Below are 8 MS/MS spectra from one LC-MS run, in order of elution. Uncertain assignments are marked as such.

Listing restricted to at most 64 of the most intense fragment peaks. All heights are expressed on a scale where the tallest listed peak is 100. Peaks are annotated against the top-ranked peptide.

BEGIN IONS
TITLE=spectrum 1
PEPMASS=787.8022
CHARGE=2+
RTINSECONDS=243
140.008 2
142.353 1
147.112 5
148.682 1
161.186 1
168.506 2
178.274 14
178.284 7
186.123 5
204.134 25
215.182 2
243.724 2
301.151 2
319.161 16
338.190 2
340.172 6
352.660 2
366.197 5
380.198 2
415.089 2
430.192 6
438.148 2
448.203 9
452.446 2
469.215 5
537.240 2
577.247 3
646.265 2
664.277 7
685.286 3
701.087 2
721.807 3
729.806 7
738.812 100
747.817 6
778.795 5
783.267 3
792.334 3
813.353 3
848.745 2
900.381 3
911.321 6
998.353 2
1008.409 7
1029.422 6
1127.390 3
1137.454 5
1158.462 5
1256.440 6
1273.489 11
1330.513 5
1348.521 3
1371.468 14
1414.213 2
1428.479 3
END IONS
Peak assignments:
ion	m/z
y1	147.11
y2-H2O	186.12
y2	204.13
y3-H2O	301.15
y3	319.16
b4-H3PO4	340.17
y4-H2O	430.19
b4	438.15
y4	448.20
b5-H3PO4	469.22
y5	577.25
y6-H2O	646.27
y6	664.28
b7-H3PO4	685.29
parent-H3PO4^2	738.81
parent-H2O^2	778.80
b7	783.27
y7	792.33
b8-H3PO4	813.35
b9-H3PO4	900.38
b8	911.32
b9	998.35
y9	1008.41
b10-H3PO4	1029.42
b10	1127.39
y10	1137.45
b11-H3PO4	1158.46
b11	1256.44
b12-H3PO4	1273.49
b13-H3PO4	1330.51
b12	1371.47
b13	1428.48
Best candidate: GRGS[Phospho]ESEQSEEDGK
ID confidence: 0.98
PTMs: phosphorylation on S4; Monoisotopic mass: 1573.5893 Da; Precursor mass error: +0.3 ppm; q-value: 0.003; Order not fixed by the main ion series: G1-S4, S6-E7

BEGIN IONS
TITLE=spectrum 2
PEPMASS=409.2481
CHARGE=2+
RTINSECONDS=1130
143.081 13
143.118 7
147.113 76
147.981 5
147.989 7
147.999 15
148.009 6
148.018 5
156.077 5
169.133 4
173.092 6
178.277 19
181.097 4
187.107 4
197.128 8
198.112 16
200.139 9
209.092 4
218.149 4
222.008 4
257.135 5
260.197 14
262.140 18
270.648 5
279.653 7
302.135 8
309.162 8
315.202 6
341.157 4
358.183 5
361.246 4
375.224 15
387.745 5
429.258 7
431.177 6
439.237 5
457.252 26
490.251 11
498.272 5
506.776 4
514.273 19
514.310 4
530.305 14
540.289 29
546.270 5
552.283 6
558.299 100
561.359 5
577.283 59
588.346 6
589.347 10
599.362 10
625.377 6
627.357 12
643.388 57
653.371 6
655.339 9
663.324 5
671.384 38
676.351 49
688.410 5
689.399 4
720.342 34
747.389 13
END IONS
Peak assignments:
ion	m/z
y1	147.11
b2	257.14
y2	260.20
b5-H2O^2	270.65
b5^2	279.65
b3-NH3	341.16
b3	358.18
y3	361.25
a4	429.26
b4-H2O	439.24
b4	457.25
a5	530.31
b5-H2O	540.29
b5	558.30
y5	561.36
a6	643.39
b6-H2O	653.37
b6	671.38
Best candidate: [Carbamyl]-GRTVTIK
ID confidence: 0.70
Alternatives: SNRVTLK (0.05); something unlisted (0.25)
The fragments do not clearly separate these candidates.

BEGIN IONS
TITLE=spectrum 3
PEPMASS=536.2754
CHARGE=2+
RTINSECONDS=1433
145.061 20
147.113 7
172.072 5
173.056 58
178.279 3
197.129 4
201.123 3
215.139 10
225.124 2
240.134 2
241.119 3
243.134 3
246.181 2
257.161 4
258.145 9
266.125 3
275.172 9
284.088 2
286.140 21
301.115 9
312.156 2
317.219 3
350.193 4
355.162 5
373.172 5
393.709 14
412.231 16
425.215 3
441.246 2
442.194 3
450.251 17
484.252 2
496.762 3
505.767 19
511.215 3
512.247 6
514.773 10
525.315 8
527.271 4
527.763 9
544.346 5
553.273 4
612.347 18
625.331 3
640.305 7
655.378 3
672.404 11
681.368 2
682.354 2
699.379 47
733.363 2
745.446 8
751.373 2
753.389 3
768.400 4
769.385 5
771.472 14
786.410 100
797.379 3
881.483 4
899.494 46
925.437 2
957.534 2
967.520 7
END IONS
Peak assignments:
ion	m/z
a1	145.06
y1	147.11
b1	173.06
int(LS)	201.12
y2-H2O	257.16
a2	258.15
int(HQ)	266.13
y2	275.17
b2	286.14
y6^2	350.19
b3-H2O	355.16
b3	373.17
y7^2	393.71
y3	412.23
int(SSLH)	425.22
y8-H2O^2	441.25
b4-H2O	442.19
y8^2	450.25
y4	525.32
parent-H2O^2	527.27
parent-NH3^2	527.76
y5	612.35
y6-H2O	681.37
y6-NH3	682.35
y6	699.38
y7-H2O	768.40
y7-NH3	769.39
y7	786.41
b7	797.38
y8-H2O	881.48
y8	899.49
b8	925.44
Best candidate: [Carbamyl]-ELSSSLHQK
ID confidence: 0.90
PTMs: carbamylation on the N-terminus; Monoisotopic mass: 1070.5356 Da; Precursor mass error: +0.6 ppm; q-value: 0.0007; Order not fixed by the main ion series: none

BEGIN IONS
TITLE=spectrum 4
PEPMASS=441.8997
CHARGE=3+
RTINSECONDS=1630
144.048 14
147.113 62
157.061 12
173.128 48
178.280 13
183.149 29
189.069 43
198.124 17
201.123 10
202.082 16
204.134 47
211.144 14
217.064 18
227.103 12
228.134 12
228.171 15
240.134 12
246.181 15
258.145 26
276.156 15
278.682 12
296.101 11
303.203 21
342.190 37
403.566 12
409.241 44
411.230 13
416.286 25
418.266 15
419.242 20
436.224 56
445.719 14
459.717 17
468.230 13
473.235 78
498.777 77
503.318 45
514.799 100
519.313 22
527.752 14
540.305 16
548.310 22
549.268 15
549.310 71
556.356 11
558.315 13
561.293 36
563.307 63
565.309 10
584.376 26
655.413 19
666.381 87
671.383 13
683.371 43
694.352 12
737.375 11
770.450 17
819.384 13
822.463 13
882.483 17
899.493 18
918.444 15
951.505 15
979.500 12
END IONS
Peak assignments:
ion	m/z
y1	147.11
b2-H3PO4	198.12
y2-H2O	258.15
y2	276.16
b2	296.10
parent-H3PO4^3	409.24
b7-H3PO4^2	419.24
parent-NH3^3	436.22
b7-NH3^2	459.72
b7^2	468.23
y8^2	514.80
b9-H3PO4^2	540.31
y4	549.27
y9-H3PO4^2	549.31
Best candidate: KS[Phospho]PRLLC[Carbamidomethyl]IEK
ID confidence: 0.99
PTMs: phosphorylation on S2 and carbamidomethylation on C7; Monoisotopic mass: 1322.6782 Da; Precursor mass error: -0.7 ppm; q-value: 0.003; Order not fixed by the main ion series: K1-S2, P3-L6

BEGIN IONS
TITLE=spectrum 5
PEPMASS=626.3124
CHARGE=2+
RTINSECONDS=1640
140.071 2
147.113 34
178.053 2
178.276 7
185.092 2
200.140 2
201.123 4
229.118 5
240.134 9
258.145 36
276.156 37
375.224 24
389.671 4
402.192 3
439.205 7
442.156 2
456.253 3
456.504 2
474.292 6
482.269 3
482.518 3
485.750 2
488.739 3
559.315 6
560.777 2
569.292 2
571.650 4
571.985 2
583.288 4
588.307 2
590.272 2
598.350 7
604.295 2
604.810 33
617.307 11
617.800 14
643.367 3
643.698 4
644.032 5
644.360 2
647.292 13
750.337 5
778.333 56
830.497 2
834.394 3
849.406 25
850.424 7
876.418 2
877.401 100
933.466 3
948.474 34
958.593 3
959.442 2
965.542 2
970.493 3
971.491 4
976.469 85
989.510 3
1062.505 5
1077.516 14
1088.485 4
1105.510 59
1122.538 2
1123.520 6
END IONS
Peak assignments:
ion	m/z
y1	147.11
int(VE-CO)	201.12
int(VE)	229.12
y2-H2O	258.15
y2	276.16
y3	375.22
b7^2	389.67
b3	402.19
b8^2	439.21
y4	474.29
b9^2	488.74
y10-NH3^2	560.78
y10^2	569.29
y5-NH3	588.31
b5	590.27
parent-H2O^2	617.31
parent-NH3^2	617.80
b6	647.29
a7	750.34
b7	778.33
a8	849.41
b8	877.40
a9	948.47
b9-NH3	959.44
b9	976.47
y9-NH3	989.51
a10	1077.52
b10-NH3	1088.49
b10	1105.51
Best candidate: [Carbamyl]-AMRSTGMVVEK
ID confidence: 0.85
Alternatives: something unlisted (0.15)
PTMs: carbamylation on the N-terminus; Monoisotopic mass: 1250.6111 Da; Precursor mass error: -0.7 ppm; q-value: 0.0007; Order not fixed by the main ion series: M2-R3, S4-T5

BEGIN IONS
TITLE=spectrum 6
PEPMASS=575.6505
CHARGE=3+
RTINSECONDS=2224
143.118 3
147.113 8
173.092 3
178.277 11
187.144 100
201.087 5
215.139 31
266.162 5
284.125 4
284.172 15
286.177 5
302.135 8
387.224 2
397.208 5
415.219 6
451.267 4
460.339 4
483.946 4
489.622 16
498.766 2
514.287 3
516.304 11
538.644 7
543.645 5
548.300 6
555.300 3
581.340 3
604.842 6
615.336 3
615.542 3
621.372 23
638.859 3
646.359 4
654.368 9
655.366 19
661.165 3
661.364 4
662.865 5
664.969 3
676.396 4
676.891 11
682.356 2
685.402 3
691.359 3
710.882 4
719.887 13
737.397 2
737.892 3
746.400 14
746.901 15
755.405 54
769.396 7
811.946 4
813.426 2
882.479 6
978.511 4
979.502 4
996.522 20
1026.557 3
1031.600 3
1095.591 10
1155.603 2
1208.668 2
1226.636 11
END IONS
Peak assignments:
ion	m/z
y1	147.11
int(AE-CO)	173.09
a2	187.14
int(AE)	201.09
b2	215.14
y2-H2O	266.16
int(AET-H2O)	284.13
y2	284.17
b3	286.18
int(AET)	302.14
a4	387.22
b4-H2O	397.21
b4	415.22
y8^2	498.77
y9^2	548.30
y4	555.30
y10^2	604.84
y11-H2O^2	646.36
y5	654.37
y11^2	655.37
y12-H2O^2	710.88
y12^2	719.89
y13-H2O^2	746.40
y13-H2O^2+i	746.90
y13^2	755.41
y6	769.40
y14^2	811.95
y7	882.48
y8-H2O	978.51
y8-NH3	979.50
y8	996.52
y9	1095.59
y10	1208.67
Best candidate: TLAETLVNLDVRDHK selected as M+1
ID confidence: 0.99
PTMs: none; Monoisotopic mass: 1722.9264 Da; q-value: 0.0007; Order not fixed by the main ion series: R12-D13

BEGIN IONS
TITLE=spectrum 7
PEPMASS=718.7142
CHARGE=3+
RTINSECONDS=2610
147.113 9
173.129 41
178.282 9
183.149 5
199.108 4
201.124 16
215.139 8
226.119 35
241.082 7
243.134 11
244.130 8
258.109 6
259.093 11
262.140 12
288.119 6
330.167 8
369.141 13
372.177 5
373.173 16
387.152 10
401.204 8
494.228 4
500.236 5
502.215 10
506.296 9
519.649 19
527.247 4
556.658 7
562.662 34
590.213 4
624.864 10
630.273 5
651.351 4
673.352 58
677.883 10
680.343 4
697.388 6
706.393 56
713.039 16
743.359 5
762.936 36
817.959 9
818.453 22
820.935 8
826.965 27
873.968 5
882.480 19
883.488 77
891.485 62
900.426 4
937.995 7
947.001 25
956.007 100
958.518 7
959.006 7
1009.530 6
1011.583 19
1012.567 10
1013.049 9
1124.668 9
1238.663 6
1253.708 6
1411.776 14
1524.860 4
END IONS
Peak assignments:
ion	m/z
y1	147.11
int(IE-CO)	215.14
b2-H2O	226.12
int(EE-H2O)	241.08
int(IE)	243.13
b2	244.13
int(EQ)	258.11
int(EE)	259.09
y2	262.14
int(GTE)	288.12
int(EEQ-H2O)	369.14
int(IEE)	372.18
b3	373.17
int(EEQ)	387.15
int(LGTE)	401.20
int(IEEQ)	500.24
b4	502.22
y9^2	506.30
int(PSNID)	527.25
b5	630.27
y6	673.35
y12^2	677.88
y13-H2O^2	697.39
y13^2	706.39
parent-NH3^3	713.04
b6	743.36
y14^2	762.94
y15-H2O^2	817.96
y15-NH3^2	818.45
y15^2	826.97
y16-H2O^2	882.48
y8	883.49
y16^2	891.49
b17-H2O^2	938.00
b17^2	947.00
y17^2	956.01
y9	1011.58
y10	1124.67
y11	1253.71
y13	1411.78
y14	1524.86
Best candidate: [Carbamyl]-SIEEQLGTEIKPIPSNIDK
ID confidence: 0.75
Alternatives: something unlisted (0.25)

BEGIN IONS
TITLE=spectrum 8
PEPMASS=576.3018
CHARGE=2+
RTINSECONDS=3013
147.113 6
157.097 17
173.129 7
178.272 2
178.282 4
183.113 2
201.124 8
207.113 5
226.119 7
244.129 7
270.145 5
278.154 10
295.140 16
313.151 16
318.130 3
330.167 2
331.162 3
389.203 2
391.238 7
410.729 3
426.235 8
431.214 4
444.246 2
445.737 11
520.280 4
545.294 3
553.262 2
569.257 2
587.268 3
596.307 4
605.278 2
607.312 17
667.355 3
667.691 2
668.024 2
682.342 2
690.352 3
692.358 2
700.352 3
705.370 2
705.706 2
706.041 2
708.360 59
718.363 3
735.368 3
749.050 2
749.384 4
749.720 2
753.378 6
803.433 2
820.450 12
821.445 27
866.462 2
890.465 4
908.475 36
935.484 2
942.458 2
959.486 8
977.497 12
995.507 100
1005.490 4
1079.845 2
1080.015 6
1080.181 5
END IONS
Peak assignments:
ion	m/z
y1	147.11
b1	157.10
int(SL-CO)	173.13
int(SL-H2O)	183.11
int(SL)	201.12
b2-H2O	226.12
b2	244.13
y2	278.15
b3-H2O	313.15
int(TSE)	318.13
int(SEI)	330.17
b3	331.16
int(SSLT)	389.20
y3	391.24
b4-H2O	426.24
int(LTSE)	431.21
b4	444.25
y8-H2O^2	445.74
y4	520.28
b5	545.29
y5	607.31
y6-H2O	690.35
y6	708.36
y7-H2O	803.43
y7	821.45
y8-H2O	890.47
y8	908.48
y9-H2O	977.50
y9	995.51
b9	1005.49
Best candidate: [Carbamyl]-ISSLTSEIMK
ID confidence: 0.75
Alternatives: something unlisted (0.25)

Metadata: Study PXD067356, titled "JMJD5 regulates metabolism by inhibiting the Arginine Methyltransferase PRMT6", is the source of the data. Species listed for the study: Homo sapiens and Mus musculus. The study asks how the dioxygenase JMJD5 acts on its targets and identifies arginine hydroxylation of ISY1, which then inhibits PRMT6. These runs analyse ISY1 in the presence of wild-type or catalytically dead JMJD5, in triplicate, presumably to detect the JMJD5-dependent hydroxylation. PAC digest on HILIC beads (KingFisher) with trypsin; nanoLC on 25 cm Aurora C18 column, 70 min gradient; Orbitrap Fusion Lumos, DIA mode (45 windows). Conditions of this sample: genotype: JMJD5 catalytically dead mutant. The peptides come from proteins digested with trypsin. Fragmentation by HCD; spectra measured on Orbitrap Fusion Lumos.